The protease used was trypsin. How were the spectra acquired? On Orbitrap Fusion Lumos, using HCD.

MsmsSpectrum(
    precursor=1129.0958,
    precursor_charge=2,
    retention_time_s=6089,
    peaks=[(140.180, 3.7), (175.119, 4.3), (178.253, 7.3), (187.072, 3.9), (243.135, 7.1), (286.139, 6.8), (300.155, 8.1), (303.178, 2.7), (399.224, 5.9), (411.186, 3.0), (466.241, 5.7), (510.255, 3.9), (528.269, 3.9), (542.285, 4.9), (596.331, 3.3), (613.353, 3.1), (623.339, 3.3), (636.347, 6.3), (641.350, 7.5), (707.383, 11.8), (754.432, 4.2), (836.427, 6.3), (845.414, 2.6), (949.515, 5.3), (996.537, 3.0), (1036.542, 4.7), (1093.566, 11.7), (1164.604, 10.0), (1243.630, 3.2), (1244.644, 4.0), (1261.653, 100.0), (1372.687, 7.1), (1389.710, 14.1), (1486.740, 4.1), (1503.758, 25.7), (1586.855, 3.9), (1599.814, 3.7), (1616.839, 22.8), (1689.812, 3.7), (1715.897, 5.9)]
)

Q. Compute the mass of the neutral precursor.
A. Taking the proton mass 1.00728 off the m/z and then multiplying by 2 gives 2256.177 Da.

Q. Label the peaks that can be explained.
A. 175.119: y1, 187.072: internal GE, 243.135: b2, 286.139: internal GEV, 300.155: internal ELG, 303.178: y2, 399.224: internal LGEV, 466.241: y3, 542.285: b5, 613.353: a6, 623.339: b6-18, 636.347: y5, 641.350: b6, 707.383: y6, 754.432: b7, 836.427: y7, 949.515: y8, 996.537: b9, 1036.542: y9, 1093.566: y10, 1261.653: y12, 1372.687: y13-17, 1389.710: y13, 1486.740: y14-17, 1503.758: y14, 1599.814: y15-17, 1616.839: y15, 1715.897: y16

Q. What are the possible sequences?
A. LELGEVLNQPAGSLEAGLYQR (confidence 0.99)

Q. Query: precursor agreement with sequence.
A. Referenced to the computed m/z of 1129.0948, the error is +0.9 ppm.

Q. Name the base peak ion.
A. That's y12 at m/z 1261.653, in other words the last 12 residues (PAGSLEAGLYQR), charge 1+.